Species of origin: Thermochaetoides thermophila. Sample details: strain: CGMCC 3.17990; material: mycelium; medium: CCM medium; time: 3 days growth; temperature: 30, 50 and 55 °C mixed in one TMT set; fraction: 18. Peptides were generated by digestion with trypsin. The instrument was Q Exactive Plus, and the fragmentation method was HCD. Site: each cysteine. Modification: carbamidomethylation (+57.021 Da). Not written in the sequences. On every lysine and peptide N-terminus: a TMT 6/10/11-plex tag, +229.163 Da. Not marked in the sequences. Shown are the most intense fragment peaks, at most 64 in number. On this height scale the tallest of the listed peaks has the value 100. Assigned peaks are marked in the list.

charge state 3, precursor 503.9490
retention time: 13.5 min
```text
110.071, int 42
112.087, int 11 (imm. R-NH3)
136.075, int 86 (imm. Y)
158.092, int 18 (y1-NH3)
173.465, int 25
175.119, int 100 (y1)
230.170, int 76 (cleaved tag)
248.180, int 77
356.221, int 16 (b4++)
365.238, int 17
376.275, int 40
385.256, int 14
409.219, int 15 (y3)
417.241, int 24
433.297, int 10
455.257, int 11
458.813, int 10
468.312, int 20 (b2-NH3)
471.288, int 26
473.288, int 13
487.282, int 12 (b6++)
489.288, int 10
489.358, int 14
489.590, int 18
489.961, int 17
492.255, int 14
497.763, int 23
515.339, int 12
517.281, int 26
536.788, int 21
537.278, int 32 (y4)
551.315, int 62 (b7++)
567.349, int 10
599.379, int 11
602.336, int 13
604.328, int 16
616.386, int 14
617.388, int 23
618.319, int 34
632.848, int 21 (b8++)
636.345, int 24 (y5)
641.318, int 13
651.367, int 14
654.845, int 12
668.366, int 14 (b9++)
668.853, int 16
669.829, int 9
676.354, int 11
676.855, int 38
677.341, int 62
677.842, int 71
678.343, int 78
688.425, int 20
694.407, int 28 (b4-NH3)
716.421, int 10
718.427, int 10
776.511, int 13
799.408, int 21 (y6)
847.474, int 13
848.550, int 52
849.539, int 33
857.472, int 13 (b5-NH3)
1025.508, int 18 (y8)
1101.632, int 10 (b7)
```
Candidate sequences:
1) VRPEYVQYAR | high
Modifications: only the fixed ones
Explained intensity: 36%
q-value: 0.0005
Protein's organism: Chaetomium thermophilum
Neutral mass: 1508.825 Da